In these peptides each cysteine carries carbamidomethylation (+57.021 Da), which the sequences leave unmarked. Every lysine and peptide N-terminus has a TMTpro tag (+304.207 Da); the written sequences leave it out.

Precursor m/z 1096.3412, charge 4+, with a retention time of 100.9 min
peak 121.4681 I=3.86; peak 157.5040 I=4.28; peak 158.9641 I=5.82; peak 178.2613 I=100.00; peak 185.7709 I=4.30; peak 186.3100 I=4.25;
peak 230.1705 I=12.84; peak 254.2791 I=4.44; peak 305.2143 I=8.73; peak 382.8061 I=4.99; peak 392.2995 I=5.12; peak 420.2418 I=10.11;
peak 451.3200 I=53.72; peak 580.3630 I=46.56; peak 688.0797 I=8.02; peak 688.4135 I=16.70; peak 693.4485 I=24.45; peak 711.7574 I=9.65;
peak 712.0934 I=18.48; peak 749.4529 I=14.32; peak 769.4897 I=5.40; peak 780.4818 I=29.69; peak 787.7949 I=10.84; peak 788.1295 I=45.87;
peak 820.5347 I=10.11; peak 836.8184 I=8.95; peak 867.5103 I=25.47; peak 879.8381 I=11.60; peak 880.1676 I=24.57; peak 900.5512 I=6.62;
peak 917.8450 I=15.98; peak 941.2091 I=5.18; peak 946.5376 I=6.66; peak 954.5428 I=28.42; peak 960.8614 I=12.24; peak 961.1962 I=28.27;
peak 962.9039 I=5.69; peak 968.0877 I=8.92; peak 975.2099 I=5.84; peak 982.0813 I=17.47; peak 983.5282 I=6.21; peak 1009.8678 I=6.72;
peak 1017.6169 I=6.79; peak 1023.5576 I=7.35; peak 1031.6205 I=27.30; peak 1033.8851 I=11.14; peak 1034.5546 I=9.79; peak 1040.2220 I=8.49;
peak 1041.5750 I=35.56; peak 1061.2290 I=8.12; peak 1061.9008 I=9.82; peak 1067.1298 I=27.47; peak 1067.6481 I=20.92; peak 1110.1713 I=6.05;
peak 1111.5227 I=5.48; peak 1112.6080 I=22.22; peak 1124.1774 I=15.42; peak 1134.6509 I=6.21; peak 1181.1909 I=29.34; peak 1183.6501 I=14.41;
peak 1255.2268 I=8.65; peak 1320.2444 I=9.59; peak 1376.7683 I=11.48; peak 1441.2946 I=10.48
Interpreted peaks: 305.2143 is intact tag | 420.2418 is b1 | 451.3200 is y1 | 580.3630 is y2 | 688.0797 is b9^3 | 688.4135 is b9^3+i | 693.4485 is y3 | 711.7574 is b10^3 | 712.0934 is b10^3+i | 749.4529 is b11^3 | 780.4818 is y4 | 787.7949 is b12^3 | 820.5347 is b6^2 | 836.8184 is b13^3 | 867.5103 is y5 | 879.8381 is b14^3 | 880.1676 is b14^3+i | 900.5512 is b7^2 | 917.8450 is b15^3 | 954.5428 is y6 | 960.8614 is b16^3 | 961.1962 is b16^3+i | 982.0813 is b8^2 | 1009.8678 is b17^3 | 1023.5576 is y7-H2O | 1031.6205 is b9^2 | 1041.5750 is y7 | 1067.1298 is b10^2 | 1112.6080 is y8 | 1181.1909 is b12^2 | 1183.6501 is y9
Suggested sequence: DIKEKLCYVALDFENEM[+15.9949]ATAASSSSLEK, confident, 99%
Modified residues: oxidation on M17
Calculated mass: 4381.3179 Da
Error: +4.1 ppm
Explained intensity: 61%
Bond coverage: 22 of 27
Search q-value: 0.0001
Neutral mass: 4381.336 Da

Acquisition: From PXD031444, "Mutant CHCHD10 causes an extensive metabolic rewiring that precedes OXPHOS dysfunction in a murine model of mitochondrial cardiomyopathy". Taxon: Mus musculus. The sample: material: heart. The digestion used trypsin. Fragment spectra were generated by HCD and measured on Orbitrap Fusion Lumos.